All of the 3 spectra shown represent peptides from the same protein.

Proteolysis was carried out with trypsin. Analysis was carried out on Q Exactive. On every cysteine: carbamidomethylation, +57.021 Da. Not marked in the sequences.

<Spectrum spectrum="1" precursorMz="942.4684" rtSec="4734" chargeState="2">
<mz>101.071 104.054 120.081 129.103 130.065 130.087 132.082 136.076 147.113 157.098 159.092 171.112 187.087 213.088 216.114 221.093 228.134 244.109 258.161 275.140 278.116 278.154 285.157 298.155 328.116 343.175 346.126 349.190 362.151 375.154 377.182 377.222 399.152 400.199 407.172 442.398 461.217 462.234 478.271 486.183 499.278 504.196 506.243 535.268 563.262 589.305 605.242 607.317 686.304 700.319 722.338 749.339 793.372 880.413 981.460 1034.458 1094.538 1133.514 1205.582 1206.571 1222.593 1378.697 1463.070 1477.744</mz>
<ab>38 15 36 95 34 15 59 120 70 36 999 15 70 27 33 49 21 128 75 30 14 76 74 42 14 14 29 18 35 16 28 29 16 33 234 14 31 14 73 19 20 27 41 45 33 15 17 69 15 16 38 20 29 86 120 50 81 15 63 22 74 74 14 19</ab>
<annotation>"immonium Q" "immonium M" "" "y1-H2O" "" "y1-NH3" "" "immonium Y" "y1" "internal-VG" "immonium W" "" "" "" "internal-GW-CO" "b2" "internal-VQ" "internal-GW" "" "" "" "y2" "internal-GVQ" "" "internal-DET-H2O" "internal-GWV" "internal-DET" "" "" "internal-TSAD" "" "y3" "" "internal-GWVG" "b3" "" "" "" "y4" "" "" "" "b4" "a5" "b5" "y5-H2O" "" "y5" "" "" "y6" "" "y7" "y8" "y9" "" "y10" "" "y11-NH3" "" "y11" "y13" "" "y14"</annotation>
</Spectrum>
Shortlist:
#1 YGWVGVQLTSADETVMK (almost certain)

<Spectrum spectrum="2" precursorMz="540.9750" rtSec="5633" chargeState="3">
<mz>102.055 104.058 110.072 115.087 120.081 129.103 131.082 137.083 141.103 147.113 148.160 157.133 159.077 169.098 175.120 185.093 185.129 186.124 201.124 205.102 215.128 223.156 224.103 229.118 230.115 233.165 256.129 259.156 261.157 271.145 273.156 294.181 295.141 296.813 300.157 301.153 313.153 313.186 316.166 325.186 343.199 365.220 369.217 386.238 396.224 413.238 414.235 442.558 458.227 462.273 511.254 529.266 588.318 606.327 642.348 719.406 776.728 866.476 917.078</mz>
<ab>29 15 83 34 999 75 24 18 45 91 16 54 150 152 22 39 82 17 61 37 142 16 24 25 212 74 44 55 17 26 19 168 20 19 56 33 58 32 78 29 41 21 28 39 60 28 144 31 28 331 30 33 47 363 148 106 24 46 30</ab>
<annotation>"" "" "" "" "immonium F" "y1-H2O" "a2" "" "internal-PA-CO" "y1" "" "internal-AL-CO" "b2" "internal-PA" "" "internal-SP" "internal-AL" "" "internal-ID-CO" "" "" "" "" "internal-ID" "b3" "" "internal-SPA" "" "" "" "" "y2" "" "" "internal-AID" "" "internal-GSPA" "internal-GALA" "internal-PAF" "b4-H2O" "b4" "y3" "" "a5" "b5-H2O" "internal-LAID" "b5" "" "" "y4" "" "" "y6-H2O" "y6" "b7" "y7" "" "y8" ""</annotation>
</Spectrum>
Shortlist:
#1 TGALAIDIFLGSPAFK (almost certain)

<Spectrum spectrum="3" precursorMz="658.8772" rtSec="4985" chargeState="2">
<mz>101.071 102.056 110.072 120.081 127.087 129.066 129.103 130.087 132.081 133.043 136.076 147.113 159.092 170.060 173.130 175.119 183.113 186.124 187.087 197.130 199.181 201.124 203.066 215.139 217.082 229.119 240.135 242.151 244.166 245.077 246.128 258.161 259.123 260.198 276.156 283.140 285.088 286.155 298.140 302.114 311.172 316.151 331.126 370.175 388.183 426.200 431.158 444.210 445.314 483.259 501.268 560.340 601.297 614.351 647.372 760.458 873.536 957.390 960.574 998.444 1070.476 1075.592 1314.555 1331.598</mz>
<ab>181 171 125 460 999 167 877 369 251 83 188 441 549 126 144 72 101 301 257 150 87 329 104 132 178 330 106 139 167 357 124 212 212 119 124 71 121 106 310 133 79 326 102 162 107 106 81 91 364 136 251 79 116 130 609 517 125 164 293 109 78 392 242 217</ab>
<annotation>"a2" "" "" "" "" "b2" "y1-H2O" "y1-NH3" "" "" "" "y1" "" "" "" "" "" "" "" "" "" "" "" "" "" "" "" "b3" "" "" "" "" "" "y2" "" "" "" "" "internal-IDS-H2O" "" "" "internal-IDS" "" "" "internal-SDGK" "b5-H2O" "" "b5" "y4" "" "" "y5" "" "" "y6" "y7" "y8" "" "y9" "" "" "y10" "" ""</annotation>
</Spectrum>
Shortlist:
#1 GAIDSLISDGKLK (almost certain)

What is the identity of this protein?
Peptidase Do (HMPREF9195_00535, A0AA87NSB3, Treponema medium).

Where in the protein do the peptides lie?
GAIDSLISDGKLK (290-302), YGWVGVQLTSADETVMK (303-319), TGALAIDIFLGSPAFK (327-342).

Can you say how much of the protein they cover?
9% (46 of 500 residues).